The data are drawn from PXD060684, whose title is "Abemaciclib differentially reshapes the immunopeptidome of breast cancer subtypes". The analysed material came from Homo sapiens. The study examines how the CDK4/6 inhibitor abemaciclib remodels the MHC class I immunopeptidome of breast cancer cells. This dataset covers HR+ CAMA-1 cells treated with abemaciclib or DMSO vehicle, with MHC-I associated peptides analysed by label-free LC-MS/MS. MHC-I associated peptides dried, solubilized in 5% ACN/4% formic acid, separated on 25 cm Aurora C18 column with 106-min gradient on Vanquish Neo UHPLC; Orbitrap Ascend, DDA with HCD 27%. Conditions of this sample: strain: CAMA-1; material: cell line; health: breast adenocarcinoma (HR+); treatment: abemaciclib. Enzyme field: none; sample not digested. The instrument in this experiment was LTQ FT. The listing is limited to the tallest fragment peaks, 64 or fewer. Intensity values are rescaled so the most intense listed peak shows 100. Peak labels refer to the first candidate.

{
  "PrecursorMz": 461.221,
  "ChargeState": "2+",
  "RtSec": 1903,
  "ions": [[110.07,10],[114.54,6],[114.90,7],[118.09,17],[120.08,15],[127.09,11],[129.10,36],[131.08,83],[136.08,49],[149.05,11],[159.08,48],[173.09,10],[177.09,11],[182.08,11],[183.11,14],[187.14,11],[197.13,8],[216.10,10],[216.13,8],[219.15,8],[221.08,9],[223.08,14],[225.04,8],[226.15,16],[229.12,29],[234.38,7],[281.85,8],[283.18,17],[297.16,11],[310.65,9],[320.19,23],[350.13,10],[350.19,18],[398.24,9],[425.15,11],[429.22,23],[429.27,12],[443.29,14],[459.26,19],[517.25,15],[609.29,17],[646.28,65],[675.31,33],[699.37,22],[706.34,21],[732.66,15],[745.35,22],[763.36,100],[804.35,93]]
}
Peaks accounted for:
  763.36 y7
  804.35 b8
  131.08 a2
  159.08 b2
  675.31 b7
  229.12 y2-H2O
  429.22 parent-CH4SO^2+
  699.37 y7-CH4SO
  745.35 y7-H2O
  706.34 y6
  283.18 internal GPK
  118.09 y1
  609.29 y5
  226.15 internal PK
  216.10 b3
  216.13 internal KS
Ranked matches:
1. SAGPKSM(ox)EV	99%
Mods: oxidation on M7
Intensity explained: 53%
Protein: Protein NDRG1 (NDRG1, Q92597)
Protein positions: 384-392
Neutral mass: 920.427 Da
Residues the ladder does not order: S1-A2, K5-M7